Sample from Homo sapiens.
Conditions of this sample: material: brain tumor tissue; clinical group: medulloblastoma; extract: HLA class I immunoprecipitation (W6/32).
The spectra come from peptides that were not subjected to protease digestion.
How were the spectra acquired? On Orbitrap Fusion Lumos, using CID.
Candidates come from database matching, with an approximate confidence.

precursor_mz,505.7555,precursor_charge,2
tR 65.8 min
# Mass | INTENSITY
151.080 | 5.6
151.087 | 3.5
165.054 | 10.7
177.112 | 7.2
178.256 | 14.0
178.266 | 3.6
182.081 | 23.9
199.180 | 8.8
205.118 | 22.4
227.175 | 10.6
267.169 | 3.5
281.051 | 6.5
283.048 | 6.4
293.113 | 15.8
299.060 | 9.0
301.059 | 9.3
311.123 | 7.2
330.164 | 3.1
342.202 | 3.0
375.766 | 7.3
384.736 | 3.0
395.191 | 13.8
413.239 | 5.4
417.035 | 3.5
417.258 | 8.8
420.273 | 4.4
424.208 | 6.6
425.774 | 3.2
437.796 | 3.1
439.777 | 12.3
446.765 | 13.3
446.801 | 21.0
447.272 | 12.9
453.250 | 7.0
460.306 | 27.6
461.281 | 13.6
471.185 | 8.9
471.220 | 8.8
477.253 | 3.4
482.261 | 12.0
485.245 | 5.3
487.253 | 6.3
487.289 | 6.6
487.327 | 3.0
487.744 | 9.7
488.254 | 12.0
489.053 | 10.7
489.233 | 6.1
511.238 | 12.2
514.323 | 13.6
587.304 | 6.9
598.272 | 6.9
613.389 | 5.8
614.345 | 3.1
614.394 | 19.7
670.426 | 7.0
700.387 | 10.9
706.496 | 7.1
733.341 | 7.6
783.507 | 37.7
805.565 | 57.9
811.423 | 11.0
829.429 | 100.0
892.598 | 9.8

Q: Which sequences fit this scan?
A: LLDASSLEY (confident)

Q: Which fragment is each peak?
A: 182.081 -> y1, 199.180 -> a2, 227.175 -> b2, 293.113 -> y2-H2O, 311.123 -> y2, 330.164 -> internal SLE, 342.202 -> b3, 413.239 -> b4, 424.208 -> y3, 482.261 -> b5-H2O, 511.238 -> y4, 587.304 -> b6, 598.272 -> y5, 700.387 -> b7, 811.423 -> b8-H2O, 829.429 -> b8

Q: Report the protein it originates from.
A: Tyrosine-protein kinase JAK1 (JAK1, P23458), residues 149 to 157.

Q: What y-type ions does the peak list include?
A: y1, y2, y3, y4 and y5.